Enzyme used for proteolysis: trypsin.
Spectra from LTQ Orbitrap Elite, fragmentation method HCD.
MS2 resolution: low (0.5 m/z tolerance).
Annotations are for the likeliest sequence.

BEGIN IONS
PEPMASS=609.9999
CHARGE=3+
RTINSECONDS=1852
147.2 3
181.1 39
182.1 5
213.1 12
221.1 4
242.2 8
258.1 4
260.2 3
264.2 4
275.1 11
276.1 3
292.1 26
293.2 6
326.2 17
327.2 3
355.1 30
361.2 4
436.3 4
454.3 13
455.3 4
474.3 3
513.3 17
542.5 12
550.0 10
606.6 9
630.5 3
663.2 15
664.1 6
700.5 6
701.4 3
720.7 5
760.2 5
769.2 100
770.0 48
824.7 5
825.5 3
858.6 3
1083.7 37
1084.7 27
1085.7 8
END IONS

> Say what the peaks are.
y1 147.2
y2 260.2
y3 2+ 181.1
y4 474.3
y6 700.5
y8 858.6
y10 1083.7
y10 2+ 542.5
y11 2+ 606.6
y12 2+ 663.2
y13 2+ 720.7
y14 2+ 769.2
y14 3+ 513.3
b2 292.1
y2-H2O 242.2
y14-H2O 2+ 760.2
b2-NH3 275.1
a2 264.2
y6 isotope 701.4
y10 isotope 1084.7

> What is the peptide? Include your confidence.
YQPDLKPQGTPEITIK
Confidence: 0.99

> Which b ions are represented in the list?
b2.

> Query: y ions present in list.
y1, y2, y3, y4, y6, y8, y10, y11, y12, y13 and y14.